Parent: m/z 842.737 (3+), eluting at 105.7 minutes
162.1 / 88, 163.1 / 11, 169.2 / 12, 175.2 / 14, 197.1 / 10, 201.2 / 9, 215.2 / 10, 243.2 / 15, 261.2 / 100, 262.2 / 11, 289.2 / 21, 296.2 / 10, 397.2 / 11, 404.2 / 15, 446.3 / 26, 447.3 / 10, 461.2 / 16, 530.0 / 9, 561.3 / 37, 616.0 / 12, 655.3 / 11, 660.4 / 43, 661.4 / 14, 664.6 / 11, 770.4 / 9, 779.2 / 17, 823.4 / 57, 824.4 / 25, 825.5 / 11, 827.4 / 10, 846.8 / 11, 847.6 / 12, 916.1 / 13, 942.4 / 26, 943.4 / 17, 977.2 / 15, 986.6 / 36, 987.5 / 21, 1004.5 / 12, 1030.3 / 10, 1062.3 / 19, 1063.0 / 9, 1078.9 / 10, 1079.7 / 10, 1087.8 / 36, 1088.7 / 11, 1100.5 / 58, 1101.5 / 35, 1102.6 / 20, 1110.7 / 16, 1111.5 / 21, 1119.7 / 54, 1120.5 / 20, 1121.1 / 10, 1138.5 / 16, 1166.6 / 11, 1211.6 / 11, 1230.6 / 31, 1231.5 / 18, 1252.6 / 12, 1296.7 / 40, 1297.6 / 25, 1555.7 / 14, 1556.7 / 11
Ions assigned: 175.2 is y_1 +R; 446.3 is y_4 +TAV; 561.3 is y_5 +D; 660.4 is y_6 +V; 823.4 is y_7 +Y; 986.6 is y_8 +Y; 1100.5 is y_9 +N; 1296.7 is y_11 +PV; 1555.7 is y_14 +SGD; 846.8 is y_15^2+ +H; 977.2 is y_17^2+ +M(ox)I; 1062.3 is y_19^2+ +GL; 1119.7 is y_20^2+ +D; 289.2 is b_2 +(ac)-FV; 404.2 is b_3 +D; 461.2 is b_4 +G; 530.0 is b_9^2+; 1230.6 is b_11 +GD; 616.0 is b_11^2+; 664.6 is b_12^2+ +P; 1110.7 is y_20-18^2+; 655.3 is b_12-18^2+; 162.1 is a_1; 261.2 is a_2; 447.3 is y_4 13C; 661.4 is y_6 13C; 824.4 is y_7 13C; 987.5 is y_8 13C; 1101.5 is y_9 13C; 1231.5 is b_11 13C; 1297.6 is y_11 13C; 1556.7 is y_14 13C
Best hit: (ac)-FVDGLM(ox)IHSGDPVNYYVDTAVR
Chance of being right: 70%
Competing matches: something unlisted (30%)

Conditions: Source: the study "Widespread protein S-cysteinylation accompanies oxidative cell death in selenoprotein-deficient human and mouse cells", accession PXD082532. Species listed for the study: Homo sapiens and Mus musculus. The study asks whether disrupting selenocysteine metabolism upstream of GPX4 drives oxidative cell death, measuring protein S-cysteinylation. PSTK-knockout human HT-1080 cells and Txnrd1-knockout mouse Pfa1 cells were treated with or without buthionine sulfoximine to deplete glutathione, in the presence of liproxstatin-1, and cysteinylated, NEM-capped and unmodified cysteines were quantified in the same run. Sample details: extract: in-gel tryptic digest. enzyme=trypsin. Tandem mass spectra were obtained on Orbitrap Fusion Lumos by means of HCD fragmentation. MS2 resolution: low (0.5 m/z tolerance).